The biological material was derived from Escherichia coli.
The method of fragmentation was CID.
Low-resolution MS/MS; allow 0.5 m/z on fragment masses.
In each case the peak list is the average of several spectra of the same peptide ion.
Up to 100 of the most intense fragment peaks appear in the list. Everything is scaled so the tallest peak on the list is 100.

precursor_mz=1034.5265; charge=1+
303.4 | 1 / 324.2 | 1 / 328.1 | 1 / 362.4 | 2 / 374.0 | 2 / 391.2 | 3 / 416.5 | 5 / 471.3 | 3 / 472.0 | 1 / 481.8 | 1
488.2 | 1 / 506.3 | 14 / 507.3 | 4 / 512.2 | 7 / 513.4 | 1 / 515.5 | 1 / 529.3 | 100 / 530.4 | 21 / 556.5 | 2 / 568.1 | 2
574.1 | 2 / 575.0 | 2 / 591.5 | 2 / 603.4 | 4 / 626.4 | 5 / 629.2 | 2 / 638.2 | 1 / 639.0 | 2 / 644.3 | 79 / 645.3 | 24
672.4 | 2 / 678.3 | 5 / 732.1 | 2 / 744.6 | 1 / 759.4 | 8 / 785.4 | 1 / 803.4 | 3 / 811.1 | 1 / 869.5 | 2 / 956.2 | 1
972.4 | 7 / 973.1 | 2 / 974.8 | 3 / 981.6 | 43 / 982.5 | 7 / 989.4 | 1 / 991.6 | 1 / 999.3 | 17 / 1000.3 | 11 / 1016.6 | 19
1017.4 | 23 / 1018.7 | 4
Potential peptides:
1. FQDDILAGR 99%
PTMs: none; Calculated monoisotopic mass: 1033.5193 Da; Matched intensity: 63%; Source protein: N(4)-acetylcytidine amidohydrolase (yqfB, P67603); Position in protein: 12-20; Taxon: Escherichia coli
Peak annotations: 506.3: b4, 507.3: b4 iso1, 529.3: y5, 530.4: y5 iso1, 644.3: y6, 645.3: y6 iso1, 759.4: y7, 1016.6: p-H2O, 1017.4: p-NH3